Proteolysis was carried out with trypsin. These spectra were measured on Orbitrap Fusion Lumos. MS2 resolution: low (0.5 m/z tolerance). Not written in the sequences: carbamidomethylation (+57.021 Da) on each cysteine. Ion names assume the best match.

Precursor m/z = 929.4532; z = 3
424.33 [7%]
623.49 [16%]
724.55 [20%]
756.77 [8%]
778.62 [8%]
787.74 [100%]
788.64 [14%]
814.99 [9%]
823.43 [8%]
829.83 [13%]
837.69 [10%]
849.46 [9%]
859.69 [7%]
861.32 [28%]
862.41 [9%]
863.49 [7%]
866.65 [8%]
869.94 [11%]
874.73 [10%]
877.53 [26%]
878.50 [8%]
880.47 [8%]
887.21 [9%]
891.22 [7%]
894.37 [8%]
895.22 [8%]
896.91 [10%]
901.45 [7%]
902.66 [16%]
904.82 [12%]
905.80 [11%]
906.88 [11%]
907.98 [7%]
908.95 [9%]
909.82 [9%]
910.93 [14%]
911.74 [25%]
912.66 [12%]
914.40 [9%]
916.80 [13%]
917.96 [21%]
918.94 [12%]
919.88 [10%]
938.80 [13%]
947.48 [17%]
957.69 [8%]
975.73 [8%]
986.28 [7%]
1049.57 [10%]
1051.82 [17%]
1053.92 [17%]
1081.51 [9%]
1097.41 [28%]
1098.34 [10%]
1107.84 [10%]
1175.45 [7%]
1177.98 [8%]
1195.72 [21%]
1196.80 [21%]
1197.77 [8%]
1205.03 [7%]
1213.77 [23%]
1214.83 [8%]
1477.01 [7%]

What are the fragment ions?
787.74 -> y14(2+), 1097.41 -> y20(2+), 861.32 -> y15(2+), 877.53 -> b8-NH3, 1213.77 -> b11, 1195.72 -> b22(2+) or b11-H2O, 724.55 -> y6, 1053.92 -> y19(2+), 1051.82 -> y9, 947.48 -> y17(2+), 623.49 -> y5, 938.80 -> y8, 837.69 -> y7, 1049.57 -> b10-NH3, 909.82 -> y16-H2O(2+), 887.21 -> y24(3+), 878.50 -> b8-NH3+i, 1214.83 -> b11+i, 975.73 -> b18(2+), 866.65 -> a8, 859.69 -> b16-H2O(2+), 1477.01 -> y13

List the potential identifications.
QNM[Oxidation]GFSNVGDFPPNDVITLTPEHLK
Conf.: 99%